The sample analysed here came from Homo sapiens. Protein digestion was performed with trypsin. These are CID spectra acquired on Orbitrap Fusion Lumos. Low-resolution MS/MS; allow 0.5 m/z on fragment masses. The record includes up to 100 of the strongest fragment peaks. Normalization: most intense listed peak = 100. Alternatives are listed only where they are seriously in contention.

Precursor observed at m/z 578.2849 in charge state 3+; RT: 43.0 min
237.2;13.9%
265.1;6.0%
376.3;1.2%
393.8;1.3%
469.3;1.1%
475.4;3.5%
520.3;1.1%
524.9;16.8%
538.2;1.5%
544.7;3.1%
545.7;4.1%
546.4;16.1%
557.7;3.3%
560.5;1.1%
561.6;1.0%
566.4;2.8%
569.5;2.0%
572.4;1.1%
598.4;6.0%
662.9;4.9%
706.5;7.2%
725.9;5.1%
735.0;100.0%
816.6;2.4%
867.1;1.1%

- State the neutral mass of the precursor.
  M = (m/z − 1.00728) × 3 = 1731.833 Da.

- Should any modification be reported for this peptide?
  Yes. What should be reported: a TMT 6/10/11-plex tag on K13.

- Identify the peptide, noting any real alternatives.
  1) TYGSEFVYSDHAK[+229.1629], probability 0.99

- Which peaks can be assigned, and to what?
    475.4 y6++
  524.9 y7++
  598.4 y8++
  662.9 y9++
  706.5 y10++
  735.0 y11++
  816.6 y12++
  544.7 y12+++
  265.1 b2
  538.2 b5
  725.9 y11-H2O++
  237.2 a2

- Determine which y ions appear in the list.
  y6, y7, y8, y9, y10, y11 and y12.